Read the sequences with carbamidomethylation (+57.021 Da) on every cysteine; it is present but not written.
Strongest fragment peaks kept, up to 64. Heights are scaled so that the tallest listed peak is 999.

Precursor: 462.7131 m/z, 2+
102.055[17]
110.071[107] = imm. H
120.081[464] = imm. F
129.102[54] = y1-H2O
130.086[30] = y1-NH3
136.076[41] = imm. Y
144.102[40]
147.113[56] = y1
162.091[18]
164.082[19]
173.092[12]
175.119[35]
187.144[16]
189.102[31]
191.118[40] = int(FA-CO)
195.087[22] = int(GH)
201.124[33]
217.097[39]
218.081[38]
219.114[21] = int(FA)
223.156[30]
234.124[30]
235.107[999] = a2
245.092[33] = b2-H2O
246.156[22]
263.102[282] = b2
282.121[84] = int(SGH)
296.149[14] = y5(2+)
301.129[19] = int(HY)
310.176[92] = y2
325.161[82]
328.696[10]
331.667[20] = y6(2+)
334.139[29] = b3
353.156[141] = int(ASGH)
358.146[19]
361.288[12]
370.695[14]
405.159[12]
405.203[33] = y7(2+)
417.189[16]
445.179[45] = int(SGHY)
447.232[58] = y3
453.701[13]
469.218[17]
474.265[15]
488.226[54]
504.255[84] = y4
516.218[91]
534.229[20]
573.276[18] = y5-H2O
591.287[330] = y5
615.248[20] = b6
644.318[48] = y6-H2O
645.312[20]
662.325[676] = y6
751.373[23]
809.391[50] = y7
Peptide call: N[Deamidated]FASGHYK [99%]
PTMs: deamidation on N1
Chemical formula: C42H57N11O13
Explained intensity: 83%
Protein match: Annexin A10 (ANXA10, Q9UJ72)
Location: 303-310
Order taken from the database: none

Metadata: The origin of the sample is Homo sapiens. The enzyme used for digestion was trypsin. Acquired with HCD fragmentation.